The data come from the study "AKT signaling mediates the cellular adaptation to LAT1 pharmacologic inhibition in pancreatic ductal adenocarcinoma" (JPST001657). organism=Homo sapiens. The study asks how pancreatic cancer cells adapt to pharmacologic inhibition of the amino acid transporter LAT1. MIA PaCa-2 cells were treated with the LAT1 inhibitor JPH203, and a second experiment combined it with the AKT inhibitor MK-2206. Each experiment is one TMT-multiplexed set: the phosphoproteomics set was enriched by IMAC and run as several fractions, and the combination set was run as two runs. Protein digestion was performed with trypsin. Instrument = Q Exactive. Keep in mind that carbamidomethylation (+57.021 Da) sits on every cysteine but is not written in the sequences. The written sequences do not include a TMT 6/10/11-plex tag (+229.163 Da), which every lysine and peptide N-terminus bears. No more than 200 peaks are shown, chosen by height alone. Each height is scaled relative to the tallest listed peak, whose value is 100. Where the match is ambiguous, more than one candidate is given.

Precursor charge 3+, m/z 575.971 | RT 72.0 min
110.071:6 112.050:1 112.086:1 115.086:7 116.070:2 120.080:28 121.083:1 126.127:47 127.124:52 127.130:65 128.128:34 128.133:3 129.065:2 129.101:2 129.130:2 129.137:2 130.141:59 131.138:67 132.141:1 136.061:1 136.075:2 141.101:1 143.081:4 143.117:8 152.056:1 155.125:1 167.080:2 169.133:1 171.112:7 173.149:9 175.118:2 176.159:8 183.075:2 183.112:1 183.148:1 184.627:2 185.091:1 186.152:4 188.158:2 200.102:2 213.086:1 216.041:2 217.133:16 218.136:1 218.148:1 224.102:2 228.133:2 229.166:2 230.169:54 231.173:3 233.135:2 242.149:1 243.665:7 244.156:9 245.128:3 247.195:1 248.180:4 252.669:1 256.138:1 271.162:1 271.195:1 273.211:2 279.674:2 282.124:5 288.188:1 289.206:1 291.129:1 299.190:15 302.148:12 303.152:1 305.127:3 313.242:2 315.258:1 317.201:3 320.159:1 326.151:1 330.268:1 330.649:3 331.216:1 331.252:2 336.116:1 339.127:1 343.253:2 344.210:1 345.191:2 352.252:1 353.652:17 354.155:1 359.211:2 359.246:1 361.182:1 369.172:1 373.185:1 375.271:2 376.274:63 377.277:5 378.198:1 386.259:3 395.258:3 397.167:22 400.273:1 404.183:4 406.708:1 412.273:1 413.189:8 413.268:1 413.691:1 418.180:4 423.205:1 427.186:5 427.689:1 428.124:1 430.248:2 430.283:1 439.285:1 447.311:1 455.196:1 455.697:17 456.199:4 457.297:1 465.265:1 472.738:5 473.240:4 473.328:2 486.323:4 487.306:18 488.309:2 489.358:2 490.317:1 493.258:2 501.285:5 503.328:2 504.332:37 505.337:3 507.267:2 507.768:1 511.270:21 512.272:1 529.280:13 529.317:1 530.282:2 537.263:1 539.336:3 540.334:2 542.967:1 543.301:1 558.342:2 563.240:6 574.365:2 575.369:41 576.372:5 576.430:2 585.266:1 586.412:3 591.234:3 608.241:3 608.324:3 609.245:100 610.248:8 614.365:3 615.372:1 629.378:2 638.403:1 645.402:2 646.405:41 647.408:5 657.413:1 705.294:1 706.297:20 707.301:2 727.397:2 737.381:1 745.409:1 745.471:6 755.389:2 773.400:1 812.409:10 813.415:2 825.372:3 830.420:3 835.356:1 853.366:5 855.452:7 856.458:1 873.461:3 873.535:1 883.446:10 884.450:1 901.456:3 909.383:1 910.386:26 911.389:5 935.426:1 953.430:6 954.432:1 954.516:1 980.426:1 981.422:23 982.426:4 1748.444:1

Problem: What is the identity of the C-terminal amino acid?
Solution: Lysine, i.e. K.

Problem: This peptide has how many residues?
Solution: Number of residues: 12.

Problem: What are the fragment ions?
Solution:
376.274,y_1
504.332,y_2
252.669,y_2++
288.188,y_3++
646.405,y_4
745.471,y_5
873.535,y_7
397.167,b_1
609.245,b_3
706.297,b_4
853.366,b_5
910.386,b_6
981.422,b_7
359.246,y_1-NH3
486.323,y_2-H2O
487.306,y_2-NH3
244.156,y_2-NH3++
558.342,y_3-NH3
279.674,y_3-NH3++
629.378,y_4-NH3
511.270,b_3-H3PO4
591.234,b_3-H2O
608.324,b_4-H3PO4
755.389,b_5-H3PO4
835.356,b_5-H2O
812.409,b_6-H3PO4
883.446,b_7-H3PO4
369.172,a_1
825.372,a_5
953.430,a_7
115.086,int(AA-CO)
129.065,int(GA)
143.081,int(AA)
143.117,int(AV-CO)
171.112,int(AV)
185.091,int(PD-CO)
200.102,int(AQ)
213.086,int(PD)
217.133,int(PF-CO)
228.133,int(GAV)
242.149,int(AVA)
245.128,int(PF)
302.148,int(PFG)
373.185,int(PFGA)
585.266,int(PDPFGA)
120.080,Imm-F
230.169,intact tag
126.127,tag reporter
127.124,tag reporter
127.130,tag reporter
128.128,tag reporter
128.133,tag reporter
129.130,tag reporter
129.137,tag reporter
130.141,tag reporter
131.138,tag reporter
121.083,Imm-F M+1
132.141,tag reporter M+1
218.136,int(PF-CO) M+1
231.173,intact tag M+1
303.152,int(PFG) M+1
377.277,y_1 M+1
488.309,y_2-NH3 M+1
505.337,y_2 M+1
512.272,b_3-H3PO4 M+1
610.248,b_3 M+1
647.408,y_4 M+1
707.301,b_4 M+1
813.415,b_6-H3PO4 M+1
884.450,b_7-H3PO4 M+1
911.389,b_6 M+1
954.432,a_7 M+1
982.426,b_7 M+1

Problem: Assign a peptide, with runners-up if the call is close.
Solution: S(+79.97)PDPFGAVAAQK - 99%

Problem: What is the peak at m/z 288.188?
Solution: The peak at m/z 288.188 is assigned to y_3++, which represents the last 3 residues (AQK), charge 2+.

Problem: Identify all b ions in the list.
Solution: b1, b3, b4, b5, b6 and b7.